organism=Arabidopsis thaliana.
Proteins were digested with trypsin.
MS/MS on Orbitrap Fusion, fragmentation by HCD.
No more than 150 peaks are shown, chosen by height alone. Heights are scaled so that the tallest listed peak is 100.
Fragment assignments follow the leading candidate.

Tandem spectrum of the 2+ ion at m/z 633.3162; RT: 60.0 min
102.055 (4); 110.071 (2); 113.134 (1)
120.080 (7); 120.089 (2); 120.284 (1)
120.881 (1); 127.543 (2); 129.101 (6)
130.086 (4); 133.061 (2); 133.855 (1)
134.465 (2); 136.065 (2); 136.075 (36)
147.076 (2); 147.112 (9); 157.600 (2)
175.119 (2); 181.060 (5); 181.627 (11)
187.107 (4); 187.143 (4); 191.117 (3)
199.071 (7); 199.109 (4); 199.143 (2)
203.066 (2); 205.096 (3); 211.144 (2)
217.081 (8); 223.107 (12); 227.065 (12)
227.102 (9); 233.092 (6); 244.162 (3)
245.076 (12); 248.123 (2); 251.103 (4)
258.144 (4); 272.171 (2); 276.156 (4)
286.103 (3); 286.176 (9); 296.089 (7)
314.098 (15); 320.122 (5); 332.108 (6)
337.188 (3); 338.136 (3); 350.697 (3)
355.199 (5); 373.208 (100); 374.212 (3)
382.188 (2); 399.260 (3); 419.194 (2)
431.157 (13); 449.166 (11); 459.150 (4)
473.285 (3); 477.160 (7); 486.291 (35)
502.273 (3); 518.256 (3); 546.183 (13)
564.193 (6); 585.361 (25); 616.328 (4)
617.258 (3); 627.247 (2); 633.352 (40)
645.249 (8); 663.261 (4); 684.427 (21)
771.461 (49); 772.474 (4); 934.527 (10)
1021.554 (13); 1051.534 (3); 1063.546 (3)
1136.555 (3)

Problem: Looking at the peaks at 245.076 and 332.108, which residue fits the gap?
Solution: Measured gap 87.032 versus residue mass 87.032: a match to serine (S).

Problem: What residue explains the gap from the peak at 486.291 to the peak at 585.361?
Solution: Taking the difference yields 99.070, in agreement with valine (V), residue mass 99.068.

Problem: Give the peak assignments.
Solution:
102.055	a1
129.101	y1-H2O
130.086	y1-NH3
136.075	immonium Y
147.112	y1
187.107	internal SV
199.109	internal PE-CO
199.143	internal VV
203.066	internal DS
211.144	internal LP
217.081	a2
223.107	internal SY-CO
227.065	b2-H2O
227.102	internal PE
233.092	internal SY-H2O
245.076	b2
251.103	internal SY
258.144	y2-H2O
276.156	y2
286.176	internal SVV
314.098	b3-H2O
320.122	internal SYS-H2O
332.108	b3
338.136	internal SYS
355.199	y3-H2O
373.208	y3
374.212	y3 M+1
399.260	internal SVVL
477.160	b4-H2O
486.291	y4
502.273	y9-H2O++
564.193	b5-H2O
585.361	y5
663.261	b6-H2O
684.427	y6
771.461	y7
934.527	y8
1021.554	y9

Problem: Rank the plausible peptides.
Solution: {"EDSYSVVLPEK": "99%"}

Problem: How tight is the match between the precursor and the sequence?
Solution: Expected m/z 633.3166; deviation -0.7 ppm.